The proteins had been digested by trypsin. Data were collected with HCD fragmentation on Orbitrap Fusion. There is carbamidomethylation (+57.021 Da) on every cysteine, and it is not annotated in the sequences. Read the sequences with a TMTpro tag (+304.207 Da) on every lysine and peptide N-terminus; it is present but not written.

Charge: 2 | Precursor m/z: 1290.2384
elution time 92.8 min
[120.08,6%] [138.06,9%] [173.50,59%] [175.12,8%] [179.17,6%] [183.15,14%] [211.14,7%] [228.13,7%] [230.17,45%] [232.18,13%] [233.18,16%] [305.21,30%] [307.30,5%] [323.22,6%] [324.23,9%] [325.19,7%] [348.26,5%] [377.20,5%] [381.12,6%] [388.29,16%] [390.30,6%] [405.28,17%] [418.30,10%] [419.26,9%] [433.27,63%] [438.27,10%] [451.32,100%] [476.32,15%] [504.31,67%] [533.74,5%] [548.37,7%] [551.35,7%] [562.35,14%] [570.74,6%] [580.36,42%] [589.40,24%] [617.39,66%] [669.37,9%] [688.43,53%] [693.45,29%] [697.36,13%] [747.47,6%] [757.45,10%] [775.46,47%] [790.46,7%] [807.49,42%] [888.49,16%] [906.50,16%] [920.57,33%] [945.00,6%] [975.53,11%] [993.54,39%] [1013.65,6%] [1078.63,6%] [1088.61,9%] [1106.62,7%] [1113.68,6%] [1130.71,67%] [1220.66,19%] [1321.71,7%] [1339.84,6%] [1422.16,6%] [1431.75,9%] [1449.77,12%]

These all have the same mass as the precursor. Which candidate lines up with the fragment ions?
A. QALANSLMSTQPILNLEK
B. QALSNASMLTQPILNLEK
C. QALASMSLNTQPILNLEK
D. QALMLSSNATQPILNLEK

It is C, QALASMSLNTQPILNLEK.

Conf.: secure, 99%
Peak annotations: int PI-CO = 183.15 | int PI = 211.14 | int LN = 228.13 | cleaved tag = 305.21 | int PIL = 324.23 | a1 = 405.28 | b1 = 433.27 | int PILN = 438.27 | y1 = 451.32 | a2 = 476.32 | b2 = 504.31 | int PILNL = 551.35 | y2-H2O = 562.35 | y2 = 580.36 | a3 = 589.40 | b3 = 617.39 | b4 = 688.43 | y3 = 693.45 | a5 = 747.47 | b5-H2O = 757.45 | b5 = 775.46 | y4-NH3 = 790.46 | y4 = 807.49 | b6-H2O = 888.49 | b6 = 906.50 | y5 = 920.57 | b7-H2O = 975.53 | b7 = 993.54 | a8 = 1078.63 | b8-H2O = 1088.61 | b8 = 1106.62 | y7-NH3 = 1113.68 | y7 = 1130.71 | b9 = 1220.66 | b10 = 1321.71 | b11-H2O = 1431.75 | b11 = 1449.77